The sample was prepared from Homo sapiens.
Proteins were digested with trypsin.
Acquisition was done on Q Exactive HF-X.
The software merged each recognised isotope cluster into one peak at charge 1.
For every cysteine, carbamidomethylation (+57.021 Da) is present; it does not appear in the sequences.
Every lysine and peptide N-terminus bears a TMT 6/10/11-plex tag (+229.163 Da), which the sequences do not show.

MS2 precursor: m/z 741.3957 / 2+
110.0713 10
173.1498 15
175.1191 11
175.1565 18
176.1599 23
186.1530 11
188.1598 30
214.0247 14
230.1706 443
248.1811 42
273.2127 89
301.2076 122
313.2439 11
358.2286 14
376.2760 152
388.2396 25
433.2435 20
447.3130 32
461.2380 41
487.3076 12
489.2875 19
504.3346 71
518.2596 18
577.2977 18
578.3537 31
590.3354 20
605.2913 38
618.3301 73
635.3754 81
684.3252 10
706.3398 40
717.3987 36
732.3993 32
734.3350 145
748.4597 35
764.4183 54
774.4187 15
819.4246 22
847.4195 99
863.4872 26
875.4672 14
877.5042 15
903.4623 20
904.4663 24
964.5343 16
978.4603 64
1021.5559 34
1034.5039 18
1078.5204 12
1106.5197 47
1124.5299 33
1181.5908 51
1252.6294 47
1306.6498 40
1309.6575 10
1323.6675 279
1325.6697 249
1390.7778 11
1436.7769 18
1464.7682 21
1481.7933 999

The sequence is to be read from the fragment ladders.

The uncharged mass of the precursor at m/z 741.3957 (2+) is 1480.777 Da.

y ions, from the C-terminus, starting at water plus a proton (19.018):
y1 376.2760: +357.2582 = K(+229.16)
y2 504.3346: +128.0586 = Q
y3 635.3754: +131.0408 = M
y4 748.4597: +113.0843 = L/I
y5 877.5042: +129.0445 = E
y6 964.5343: +87.0301 = S
y7 1021.5559: +57.0216 = G
y8 1181.5908: +160.0349 = C(+57.02)
Delta mass, final y ion to intact peptide (MH+): 300.19 = A with the terminal +229.16

b series, reading in from the N-terminus, initial value a proton (1.007):
b1 301.2076: +300.2003 = A with the terminal +229.16
b2 461.2380: +160.0304 = C(+57.02)
b3 518.2596: +57.0216 = G
b4 605.2913: +87.0317 = S
b5 734.3350: +129.0437 = E
b6 847.4195: +113.0845 = L/I
b7 978.4603: +131.0408 = M
b8 1106.5197: +128.0594 = Q
End of the b ladder to MH+ - H2O: 357.25 = K(+229.16)

Calculated mass 1480.778 Da; matched peptide ACGSEIMQK. The masses do not tell L from I, so that choice is not read from the ladders.

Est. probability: 0.99
Marked peaks: 376.2760 [y1], 504.3346 [y2], 635.3754 [y3], 748.4597 [y4], 877.5042 [y5], 964.5343 [y6], 1021.5559 [y7], 1181.5908 [y8], 301.2076 [b1], 461.2380 [b2], 518.2596 [b3], 605.2913 [b4], 734.3350 [b5], 847.4195 [b6], 978.4603 [b7], 1106.5197 [b8], 487.3076 [y2-NH3], 273.2127 [a1], 433.2435 [a2], 577.2977 [a4], 706.3398 [a5], 819.4246 [a6], 1078.5204 [a8], 1481.7933 [parent], 230.1706 [intact tag]